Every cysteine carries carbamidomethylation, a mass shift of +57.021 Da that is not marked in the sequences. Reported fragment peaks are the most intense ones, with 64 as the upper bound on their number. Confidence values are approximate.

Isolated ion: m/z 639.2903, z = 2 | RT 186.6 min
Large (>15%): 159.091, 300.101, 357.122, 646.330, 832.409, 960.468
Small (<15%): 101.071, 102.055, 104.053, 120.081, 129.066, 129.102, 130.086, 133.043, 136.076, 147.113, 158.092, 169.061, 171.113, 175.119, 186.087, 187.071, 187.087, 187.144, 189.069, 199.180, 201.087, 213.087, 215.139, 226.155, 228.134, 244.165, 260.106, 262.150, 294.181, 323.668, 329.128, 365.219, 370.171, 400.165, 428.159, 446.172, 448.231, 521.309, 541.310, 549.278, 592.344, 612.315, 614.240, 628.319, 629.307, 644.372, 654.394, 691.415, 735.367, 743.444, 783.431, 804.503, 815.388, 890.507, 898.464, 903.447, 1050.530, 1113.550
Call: EGMGAWPTWSR
Match probability: 0.99
Chemical formula: C57H80N16O16S
Calculated mass: 1276.5659 Da
Neutral mass: 1276.566 Da
Fragment ions: 101.071 -> int(GA-28); 102.055 -> a1; 104.053 -> imm M; 129.066 -> int(GA); 158.092 -> y1-17; 159.091 -> imm W; 169.061 -> b2-18; 175.119 -> y1; 187.071 -> b2; 189.069 -> int(GM); 260.106 -> int(MGA); 262.150 -> y2; 300.101 -> b3-18; 323.668 -> y5^2; 357.122 -> b4-18; 428.159 -> b5-18; 446.172 -> b5; 448.231 -> y3; 549.278 -> y4; 614.240 -> b6-18; 628.319 -> y5-18; 629.307 -> y5-17; 646.330 -> y5; 815.388 -> y6-17; 832.409 -> y6; 903.447 -> y7; 960.468 -> y8

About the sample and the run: Species sampled: Homo sapiens. Sample details: material: ejaculated spermatozoa. The proteins had been digested by trypsin. Fragment ions were generated by HCD.